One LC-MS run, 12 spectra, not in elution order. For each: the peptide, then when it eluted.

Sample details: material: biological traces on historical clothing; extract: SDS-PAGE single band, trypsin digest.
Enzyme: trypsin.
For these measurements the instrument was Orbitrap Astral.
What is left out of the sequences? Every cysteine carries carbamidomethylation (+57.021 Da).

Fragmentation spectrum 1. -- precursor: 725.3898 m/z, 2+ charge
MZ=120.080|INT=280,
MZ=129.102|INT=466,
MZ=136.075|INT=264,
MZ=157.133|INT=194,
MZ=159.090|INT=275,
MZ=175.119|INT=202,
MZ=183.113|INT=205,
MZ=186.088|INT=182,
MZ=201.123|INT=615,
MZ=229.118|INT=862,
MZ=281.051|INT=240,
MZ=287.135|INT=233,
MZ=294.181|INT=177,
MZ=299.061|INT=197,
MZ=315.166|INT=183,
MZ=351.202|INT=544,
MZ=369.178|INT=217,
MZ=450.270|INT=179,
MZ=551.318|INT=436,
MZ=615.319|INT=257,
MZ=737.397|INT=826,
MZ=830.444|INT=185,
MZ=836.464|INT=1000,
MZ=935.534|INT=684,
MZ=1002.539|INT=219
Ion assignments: 294.181 y2 +FK, 351.202 y3 +G, 450.270 y4 +V, 551.318 y5 +T, 737.397 y6 +W, 836.464 y7 +V, 935.534 y8 +V, 229.118 b2 +ID, 129.102 y1-H2O, 201.123 a2, 186.088 internal-AN, 287.135 internal-ANT, 315.166 internal-NTV, 120.080 imm(F), 159.090 imm(W)
ID: IDANTVVWTVGFK (very strong, 99%)
Eluted at 30.1 min

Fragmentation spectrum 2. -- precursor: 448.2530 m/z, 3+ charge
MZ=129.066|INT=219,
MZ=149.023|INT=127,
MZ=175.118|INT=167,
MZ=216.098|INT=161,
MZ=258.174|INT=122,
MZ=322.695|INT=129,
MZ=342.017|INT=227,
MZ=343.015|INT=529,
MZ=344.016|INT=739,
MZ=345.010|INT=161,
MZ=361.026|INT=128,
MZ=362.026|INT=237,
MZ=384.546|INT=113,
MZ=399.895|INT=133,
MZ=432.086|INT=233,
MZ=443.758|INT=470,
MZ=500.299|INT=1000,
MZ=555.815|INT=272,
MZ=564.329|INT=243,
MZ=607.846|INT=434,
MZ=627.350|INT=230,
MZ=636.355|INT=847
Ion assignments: 175.118 y1 +R, 258.174 y4++ +ALR, 322.695 y5++ +E, 443.758 y7++ +LE, 500.299 y8++ +L, 564.329 y9++ +Q, 607.846 y10++ +S, 636.355 y11++ +G, 129.066 b2 +AG, 216.098 b3 +S, 627.350 y5-NH3, 555.815 y9-NH3++
ID: AGSQLLEEALRR (very strong, 99%)
Eluted at 23.8 min

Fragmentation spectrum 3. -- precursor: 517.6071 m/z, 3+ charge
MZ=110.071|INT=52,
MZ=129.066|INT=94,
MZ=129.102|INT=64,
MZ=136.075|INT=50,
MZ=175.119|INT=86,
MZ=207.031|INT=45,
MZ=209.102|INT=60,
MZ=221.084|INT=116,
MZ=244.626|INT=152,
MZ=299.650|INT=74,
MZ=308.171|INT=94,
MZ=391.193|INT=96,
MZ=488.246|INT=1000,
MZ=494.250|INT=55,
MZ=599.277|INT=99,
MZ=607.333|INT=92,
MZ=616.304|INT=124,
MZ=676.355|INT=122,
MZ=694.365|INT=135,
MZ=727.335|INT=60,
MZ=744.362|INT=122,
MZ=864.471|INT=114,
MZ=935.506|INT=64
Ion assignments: 175.119 y1 +R, 391.193 y3 +SE, 488.246 y4 +P, 244.626 y4++, 616.304 y5 +Q, 744.362 y7 +GA, 308.171 b3 +VAH, 494.250 b4 +W, 607.333 b5 +L, 694.365 b6 +S, 864.471 b8 +IG, 935.506 b9 +A, 599.277 y5-NH3, 299.650 y5-H2O++, 727.335 y7-NH3, 676.355 b6-H2O, 129.066 internal-GA, 209.102 internal-AH, 110.071 imm(H)
ID: VAHWLSIGAQPSER (very strong, 99%)
Eluted at 23.1 min

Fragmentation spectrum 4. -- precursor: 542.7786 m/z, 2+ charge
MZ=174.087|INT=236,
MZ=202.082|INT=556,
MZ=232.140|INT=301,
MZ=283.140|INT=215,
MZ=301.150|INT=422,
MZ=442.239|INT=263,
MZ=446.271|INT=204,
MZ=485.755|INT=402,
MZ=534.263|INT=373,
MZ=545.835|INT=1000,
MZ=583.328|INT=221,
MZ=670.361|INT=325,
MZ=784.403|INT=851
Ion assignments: 232.140 y2 +GR, 446.271 y4 +TI, 583.328 y5 +H, 670.361 y6 +S, 784.403 y7 +N, 442.239 y8++ +V, 485.755 y9++ +S, 202.082 b2 +NS, 301.150 b3 +V, 283.140 b3-H2O, 174.087 a2, 534.263 parent-NH3++
ID: NSVNSHTIGR (very strong, 99%)
Eluted at 9.8 min

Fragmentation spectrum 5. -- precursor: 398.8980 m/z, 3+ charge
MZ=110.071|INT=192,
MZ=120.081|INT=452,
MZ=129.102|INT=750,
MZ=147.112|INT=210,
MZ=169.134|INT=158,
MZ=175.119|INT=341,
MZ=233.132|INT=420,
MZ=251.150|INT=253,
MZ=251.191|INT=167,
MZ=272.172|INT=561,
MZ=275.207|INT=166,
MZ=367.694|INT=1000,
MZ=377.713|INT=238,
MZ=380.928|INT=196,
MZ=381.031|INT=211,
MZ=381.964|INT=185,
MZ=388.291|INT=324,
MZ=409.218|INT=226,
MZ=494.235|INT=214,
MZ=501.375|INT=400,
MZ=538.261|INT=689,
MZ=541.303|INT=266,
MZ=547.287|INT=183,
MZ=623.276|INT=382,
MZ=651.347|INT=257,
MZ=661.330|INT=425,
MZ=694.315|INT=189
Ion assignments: 147.112 y1 +K, 275.207 y2 +K, 388.291 y3 +L, 501.375 y4 +L, 251.191 y4++, 541.303 y9++, 251.150 b2 +LH, 494.235 b4 +EN, 623.276 b5 +E, 694.315 b6 +A, 129.102 y1-H2O, 110.071 imm(H)
ID: LHENEALLKK (very strong, 99%)
Eluted at 12.9 min

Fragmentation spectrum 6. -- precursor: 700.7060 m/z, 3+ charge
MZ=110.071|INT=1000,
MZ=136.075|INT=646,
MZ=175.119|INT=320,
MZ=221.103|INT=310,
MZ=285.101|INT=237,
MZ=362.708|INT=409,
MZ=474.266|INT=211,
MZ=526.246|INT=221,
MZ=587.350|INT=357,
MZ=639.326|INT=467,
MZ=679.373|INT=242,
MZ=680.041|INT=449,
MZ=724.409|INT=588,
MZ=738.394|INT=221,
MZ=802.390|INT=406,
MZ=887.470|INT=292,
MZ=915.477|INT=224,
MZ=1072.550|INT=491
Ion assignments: 175.119 y1 +R, 474.266 y4 +DAL, 587.350 y5 +I, 724.409 y6 +H, 362.708 y6++, 887.470 y7 +Y, 1072.550 y9 +NA, 285.101 b2 +HM(ox), 526.246 b4 +QI, 639.326 b5 +I, 802.390 b6 +Y, 915.477 b7 +L, 221.103 b2-CH4SO, 738.394 b6-CH4SO, 679.373 parent-CH4SO+++, 110.071 imm(H), 136.075 imm(Y)
ID: HM(ox)QIIYLINAYHIDALR (very strong, 99%)
Eluted at 29.6 min

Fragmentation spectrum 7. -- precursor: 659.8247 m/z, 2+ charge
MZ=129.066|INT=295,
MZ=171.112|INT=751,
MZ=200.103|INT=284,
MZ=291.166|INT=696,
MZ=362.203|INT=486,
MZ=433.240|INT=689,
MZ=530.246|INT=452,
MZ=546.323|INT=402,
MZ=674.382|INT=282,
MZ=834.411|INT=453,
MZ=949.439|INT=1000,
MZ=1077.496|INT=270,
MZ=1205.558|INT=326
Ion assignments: 291.166 y3 +GSK, 362.203 y4 +A, 433.240 y5 +A, 546.323 y6 +L, 674.382 y7 +Q, 834.411 y8 +C, 949.439 y9 +D, 1077.496 y10 +Q, 1205.558 y12 +GA, 171.112 b2 +LG, 530.246 y10-H2O++, 129.066 internal-GA, 200.103 internal-AQ
ID: LGAQDCQLAAGSK (very strong, 99%)
Eluted at 14.5 min

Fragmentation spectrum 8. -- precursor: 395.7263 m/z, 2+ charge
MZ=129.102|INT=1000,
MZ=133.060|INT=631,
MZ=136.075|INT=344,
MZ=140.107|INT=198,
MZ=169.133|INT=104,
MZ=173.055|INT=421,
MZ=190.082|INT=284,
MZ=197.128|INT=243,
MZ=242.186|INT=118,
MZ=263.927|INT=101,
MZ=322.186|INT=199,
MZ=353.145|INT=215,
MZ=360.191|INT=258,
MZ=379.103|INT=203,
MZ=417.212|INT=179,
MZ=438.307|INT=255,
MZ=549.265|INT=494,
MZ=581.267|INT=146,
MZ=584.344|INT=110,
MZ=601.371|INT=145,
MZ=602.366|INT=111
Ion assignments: 133.060 y1 +N, 190.082 y2 +G, 353.145 y3 +Y, 549.265 y5 +PV, 242.186 b2 +KL, 438.307 b4 +PV, 601.371 b5 +Y, 173.055 y2-NH3, 584.344 b5-NH3, 169.133 internal-PV-CO, 197.128 internal-PV, 360.191 internal-PVY, 417.212 internal-PVYG, 136.075 imm(Y)
ID: KLPVYGN (very strong, 99%)
Eluted at 16.9 min

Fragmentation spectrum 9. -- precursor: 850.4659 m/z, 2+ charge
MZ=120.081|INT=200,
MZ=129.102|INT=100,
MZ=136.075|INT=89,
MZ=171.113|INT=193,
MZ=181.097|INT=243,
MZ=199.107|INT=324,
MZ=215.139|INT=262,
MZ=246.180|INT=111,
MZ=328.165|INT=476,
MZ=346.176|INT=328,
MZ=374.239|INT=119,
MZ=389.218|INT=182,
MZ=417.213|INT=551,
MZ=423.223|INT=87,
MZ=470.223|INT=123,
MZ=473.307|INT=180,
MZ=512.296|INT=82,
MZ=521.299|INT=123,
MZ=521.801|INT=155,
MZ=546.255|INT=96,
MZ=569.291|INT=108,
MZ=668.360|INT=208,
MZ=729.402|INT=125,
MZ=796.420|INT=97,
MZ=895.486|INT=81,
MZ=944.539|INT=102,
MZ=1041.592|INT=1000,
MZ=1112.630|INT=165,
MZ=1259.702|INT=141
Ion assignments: 246.180 y2 +VK, 374.239 y3 +Q, 473.307 y4 +V, 944.539 y9, 1041.592 y10 +P, 521.299 y10++, 1112.630 y11 +A, 1259.702 y12 +F, 729.402 y14++ +PT, 129.102 y1-H2O, 512.296 y10-H2O++, 423.223 b4-H2O, 215.139 a2, 171.113 internal-PT-CO, 181.097 internal-PT-H2O, 199.107 internal-PT, 328.165 internal-PTF-H2O, 346.176 internal-PTF, 417.213 internal-PTFA, 470.223 internal-PGDTV, 569.291 internal-PGDTVV, 120.081 imm(F), 521.801 y10++ M+1
ID: EIPTFAPGDTVVVQVK (very strong, 99%)
Eluted at 28.1 min

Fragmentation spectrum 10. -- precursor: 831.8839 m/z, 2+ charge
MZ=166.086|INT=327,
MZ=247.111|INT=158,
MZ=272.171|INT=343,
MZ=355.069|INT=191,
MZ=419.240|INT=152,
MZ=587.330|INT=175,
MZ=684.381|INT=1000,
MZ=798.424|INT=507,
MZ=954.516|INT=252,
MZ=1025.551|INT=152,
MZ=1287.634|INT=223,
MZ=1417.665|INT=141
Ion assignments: 272.171 y2 +PR, 419.240 y3 +F, 587.330 y5 +PA, 684.381 y6 +P, 798.424 y7 +N, 954.516 y9 +GV, 1025.551 y10 +A, 247.111 b2 +VM(ox)
ID: VM(ox)EDM(ox)AGVNPPAFPR (very strong, 99%)
Eluted at 21.8 min

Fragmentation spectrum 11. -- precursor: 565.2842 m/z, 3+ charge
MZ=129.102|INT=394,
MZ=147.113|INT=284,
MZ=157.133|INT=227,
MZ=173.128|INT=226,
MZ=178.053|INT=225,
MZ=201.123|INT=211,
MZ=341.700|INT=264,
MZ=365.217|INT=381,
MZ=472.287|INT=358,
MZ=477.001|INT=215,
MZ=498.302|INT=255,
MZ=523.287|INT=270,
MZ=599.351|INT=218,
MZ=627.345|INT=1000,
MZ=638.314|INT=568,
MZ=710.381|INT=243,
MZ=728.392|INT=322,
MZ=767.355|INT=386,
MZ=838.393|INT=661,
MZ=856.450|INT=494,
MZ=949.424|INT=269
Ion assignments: 147.113 y1 +K, 365.217 y3 +FA, 523.287 y5 +GT, 638.314 y6 +D, 767.355 y7 +E, 838.393 y8 +A, 498.302 b4, 627.345 b5 +E, 728.392 b6 +T, 856.450 b7 +Q, 129.102 y1-H2O, 201.123 y2-NH3, 949.424 y9-NH3, 710.381 b6-H2O, 599.351 a5
ID: LRDLETQAEDGTFAK (very strong, 99%)
Eluted at 19.1 min

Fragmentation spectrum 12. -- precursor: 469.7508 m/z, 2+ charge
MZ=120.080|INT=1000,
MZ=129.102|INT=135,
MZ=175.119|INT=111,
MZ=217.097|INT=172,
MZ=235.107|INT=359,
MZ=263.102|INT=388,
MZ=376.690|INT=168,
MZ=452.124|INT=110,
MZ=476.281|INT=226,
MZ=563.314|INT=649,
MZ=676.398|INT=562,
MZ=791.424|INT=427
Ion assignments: 175.119 y1 +R, 476.281 y4 +TVT, 563.314 y5 +S, 676.398 y6 +L, 791.424 y7 +D, 263.102 b2 +FD, 235.107 a2, 120.080 imm(F)
ID: FDLSTVTR (very strong, 99%)
Eluted at 22.6 min